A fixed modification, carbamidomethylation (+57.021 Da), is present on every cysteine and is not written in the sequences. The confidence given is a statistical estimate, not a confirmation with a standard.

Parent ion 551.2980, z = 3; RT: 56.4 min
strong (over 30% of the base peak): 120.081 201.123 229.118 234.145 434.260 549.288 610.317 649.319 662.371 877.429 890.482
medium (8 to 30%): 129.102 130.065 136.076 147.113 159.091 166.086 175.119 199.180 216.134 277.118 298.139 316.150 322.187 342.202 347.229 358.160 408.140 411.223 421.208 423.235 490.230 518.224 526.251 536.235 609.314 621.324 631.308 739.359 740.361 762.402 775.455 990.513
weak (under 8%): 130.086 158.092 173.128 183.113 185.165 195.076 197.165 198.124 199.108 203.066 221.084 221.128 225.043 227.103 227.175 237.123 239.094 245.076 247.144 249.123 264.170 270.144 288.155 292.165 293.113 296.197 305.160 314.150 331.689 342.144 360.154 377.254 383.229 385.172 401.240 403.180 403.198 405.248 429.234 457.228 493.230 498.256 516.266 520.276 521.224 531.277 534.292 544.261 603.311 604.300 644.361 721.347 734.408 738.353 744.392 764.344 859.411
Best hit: KYEDLIDIIDSISK
Certainty: 0.99
Calculated mass: 1650.8716 Da | Bonds covered: 12 of 13 | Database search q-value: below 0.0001 | Measured neutral mass: 1650.872 Da
Assignments:
y1-H2O+	129.102
y1-NH3+	130.086
Imm-Y	136.076
y1+	147.113
internal SI-CO	173.128
internal SI-H2O	183.113
internal LI-CO	199.180
internal SI	201.123
internal DS	203.066
y2-H2O+	216.134
internal LI	227.175
internal DL	229.118
y2+	234.145
internal ED	245.076
a2+	264.170
internal SIS-H2O	270.144
internal SIS	288.155
b2+	292.165
internal YE	293.113
internal IDS-H2O	298.139
internal IDS	316.150
y6++	331.689
internal DLI	342.202
y3+	347.229
internal EDL	358.160
internal DSIS	403.180
b3-H2O+	403.198
internal YED	408.140
b3+	421.208
internal IIDS	429.234
y4+	434.260
internal DLID	457.228
b4-H2O+	518.224
internal YEDL	521.224
y5-H2O+	531.277
b4+	536.235
y5+	549.288
a5+	621.324
b5-H2O+	631.308
y6-H2O+	644.361
b5+	649.319
y6+	662.371
a6+	734.408
b6-H2O+	744.392
b6+	762.402
y7+	775.455
b7-H2O+	859.411
b7+	877.429
y8+	890.482
b8+	990.513

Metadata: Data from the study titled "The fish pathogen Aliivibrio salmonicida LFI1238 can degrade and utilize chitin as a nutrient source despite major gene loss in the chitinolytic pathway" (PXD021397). The sample originates from Aliivibrio salmonicida LFI1238. The sample: strain: LFI1238; medium: minimal medium with 1% beta-chitin as sole carbon source; time: mid-exponential phase. Digest: trypsin. Instrument = Q Exactive; fragmentation = HCD.